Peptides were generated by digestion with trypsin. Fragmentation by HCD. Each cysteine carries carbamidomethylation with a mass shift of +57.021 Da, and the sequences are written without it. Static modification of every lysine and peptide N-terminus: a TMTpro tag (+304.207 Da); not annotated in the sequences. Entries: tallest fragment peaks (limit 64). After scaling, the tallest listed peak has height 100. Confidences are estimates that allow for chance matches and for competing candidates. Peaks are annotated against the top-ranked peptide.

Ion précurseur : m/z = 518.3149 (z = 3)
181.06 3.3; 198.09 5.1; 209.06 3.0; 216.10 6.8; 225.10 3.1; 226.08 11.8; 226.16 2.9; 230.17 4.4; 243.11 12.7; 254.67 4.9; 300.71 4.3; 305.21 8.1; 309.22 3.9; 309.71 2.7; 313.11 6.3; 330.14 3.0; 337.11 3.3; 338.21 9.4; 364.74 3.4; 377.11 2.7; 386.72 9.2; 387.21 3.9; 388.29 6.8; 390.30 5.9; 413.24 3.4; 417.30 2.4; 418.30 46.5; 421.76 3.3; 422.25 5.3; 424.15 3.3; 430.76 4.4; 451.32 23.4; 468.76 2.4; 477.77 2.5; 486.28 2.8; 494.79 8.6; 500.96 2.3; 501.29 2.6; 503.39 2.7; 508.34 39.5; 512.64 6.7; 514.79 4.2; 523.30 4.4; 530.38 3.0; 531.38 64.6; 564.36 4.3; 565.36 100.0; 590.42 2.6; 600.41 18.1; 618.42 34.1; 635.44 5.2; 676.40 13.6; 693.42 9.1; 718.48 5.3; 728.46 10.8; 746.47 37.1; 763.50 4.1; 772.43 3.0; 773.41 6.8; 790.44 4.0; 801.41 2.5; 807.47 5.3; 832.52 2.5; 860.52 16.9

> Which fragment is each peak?
451.32: y1 +K, 226.16: y1(2+), 508.34: y2 +G, 254.67: y2(2+), 565.36: y3 +G, 693.42: y4 +Q, 807.47: y5 +N, 418.30: b1 +L, 531.38: b2 +L, 618.42: b3 +S, 746.47: b4 +Q, 860.52: b5 +N, 676.40: y4-NH3, 790.44: y5-NH3, 600.41: b3-H2O, 728.46: b4-H2O, 390.30: a1, 503.39: a2, 590.42: a3, 718.48: a4, 832.52: a5, 512.64: prec-NH3(3+), 198.09: internal SQ-H2O, 216.10: internal SQ, 243.11: internal QN, 330.14: internal SQN, 305.21: cleaved tag

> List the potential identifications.
#1 LLSQNQGGK	secure

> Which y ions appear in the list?
y1, y2, y3, y4 and y5.

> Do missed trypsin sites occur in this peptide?
None were missed.

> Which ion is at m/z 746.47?
For m/z 746.47, the assignment is b4: the first 4 residues (LLSQ), charge 1+.